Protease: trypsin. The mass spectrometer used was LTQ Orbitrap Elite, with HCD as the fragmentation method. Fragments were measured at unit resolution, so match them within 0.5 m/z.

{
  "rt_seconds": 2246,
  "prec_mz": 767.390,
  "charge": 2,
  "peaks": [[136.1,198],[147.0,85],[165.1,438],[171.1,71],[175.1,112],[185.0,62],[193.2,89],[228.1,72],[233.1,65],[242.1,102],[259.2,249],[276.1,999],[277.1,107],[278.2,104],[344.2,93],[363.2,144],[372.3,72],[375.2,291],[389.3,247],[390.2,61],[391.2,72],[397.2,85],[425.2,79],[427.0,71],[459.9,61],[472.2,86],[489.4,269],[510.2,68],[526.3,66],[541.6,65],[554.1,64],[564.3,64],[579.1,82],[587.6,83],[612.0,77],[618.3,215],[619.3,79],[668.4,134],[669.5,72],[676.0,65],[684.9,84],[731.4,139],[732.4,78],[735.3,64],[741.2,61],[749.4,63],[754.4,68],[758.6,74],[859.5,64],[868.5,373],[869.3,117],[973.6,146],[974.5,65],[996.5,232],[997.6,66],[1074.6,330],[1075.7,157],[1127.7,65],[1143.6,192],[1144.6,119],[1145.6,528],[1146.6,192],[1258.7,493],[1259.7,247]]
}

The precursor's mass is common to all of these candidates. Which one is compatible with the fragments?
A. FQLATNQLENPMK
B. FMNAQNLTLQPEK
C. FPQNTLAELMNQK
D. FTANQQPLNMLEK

(A)
b and y ions that find a matching peak: 14 for A, 4 for B, 4 for C and 5 for D.

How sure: near certain
Identified fragments: 276.1 b2, 1145.6 y10, 1258.7 y11, 1074.6 y9, 375.2 y3, 489.4 y4, 259.2 b2-NH3, 389.3 b3, 1259.7 y11 M+1, 618.3 y5, 1146.6 y10 M+1, 1075.7 y9 M+1, 973.6 y8, 731.4 y6, 278.2 y2, 684.9 y12-H2O^2+, 619.3 y5 M+1, 732.4 y6 M+1, 758.6 parent-H2O^2+, 372.3 b3-NH3, 974.5 y8 M+1, 1127.7 y10-H2O, 564.3 y10-H2O^2+, 859.5 y7, 390.2 b3 M+1